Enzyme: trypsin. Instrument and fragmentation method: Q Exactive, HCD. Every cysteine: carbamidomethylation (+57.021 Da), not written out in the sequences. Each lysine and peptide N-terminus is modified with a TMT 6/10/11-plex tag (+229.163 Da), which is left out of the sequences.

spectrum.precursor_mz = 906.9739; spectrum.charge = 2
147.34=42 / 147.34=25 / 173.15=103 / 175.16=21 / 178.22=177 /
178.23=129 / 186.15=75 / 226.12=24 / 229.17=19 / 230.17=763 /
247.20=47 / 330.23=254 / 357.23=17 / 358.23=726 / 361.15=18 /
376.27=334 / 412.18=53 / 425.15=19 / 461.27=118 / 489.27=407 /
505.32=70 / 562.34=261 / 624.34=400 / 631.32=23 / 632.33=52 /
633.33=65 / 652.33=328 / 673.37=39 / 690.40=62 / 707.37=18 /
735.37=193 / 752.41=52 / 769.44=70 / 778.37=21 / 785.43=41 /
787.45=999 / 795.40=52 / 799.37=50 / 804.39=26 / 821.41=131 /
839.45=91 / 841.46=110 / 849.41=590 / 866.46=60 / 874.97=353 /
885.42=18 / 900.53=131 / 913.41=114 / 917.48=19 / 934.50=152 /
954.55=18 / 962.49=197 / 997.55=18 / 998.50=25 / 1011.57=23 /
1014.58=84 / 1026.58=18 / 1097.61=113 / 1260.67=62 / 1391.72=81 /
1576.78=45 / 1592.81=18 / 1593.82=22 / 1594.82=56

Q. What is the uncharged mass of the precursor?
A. 1811.933 Da, the result of (m/z minus 1.00728) times 2.

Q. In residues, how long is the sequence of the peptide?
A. 11 residues.

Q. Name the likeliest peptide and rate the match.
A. QMYM(ox)NLPQGEK
Probability: 0.99

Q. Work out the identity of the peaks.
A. int PQ at 226.12 | tag ion at 230.17 | a1 at 330.23 | b1 at 358.23 | y1 at 376.27 | int PQGE at 412.18 | int YM(ox)N at 425.15 | a2 at 461.27 | b2 at 489.27 | y2 at 505.32 | y3 at 562.34 | a3 at 624.34 | b3 at 652.33 | y4-NH3 at 673.37 | y4 at 690.40 | b4-CH4SO at 735.37 | y5-H2O at 769.44 | y5 at 787.45 | b4 at 799.37 | b5-CH4SO at 849.41 | parent-CH4SO 2+ at 874.97 | a5 at 885.42 | y6 at 900.53 | b5 at 913.41 | b6-CH4SO at 962.49 | y7-NH3 at 997.55 | y7 at 1014.58 | y8-CH4SO at 1097.61 | y9-CH4SO at 1260.67 | y10-CH4SO at 1391.72

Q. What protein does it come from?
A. Glutamine synthetase (Glul, P09606), residues 15 to 25 (not unique: other genes encoding it, 1).

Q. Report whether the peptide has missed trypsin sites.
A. None.

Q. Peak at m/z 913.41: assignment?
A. You are looking at b5 at m/z 913.41, which corresponds to the first 5 residues (QMYMN), charge 1+.

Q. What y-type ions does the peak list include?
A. y1, y2, y3, y4, y5, y6 and y7.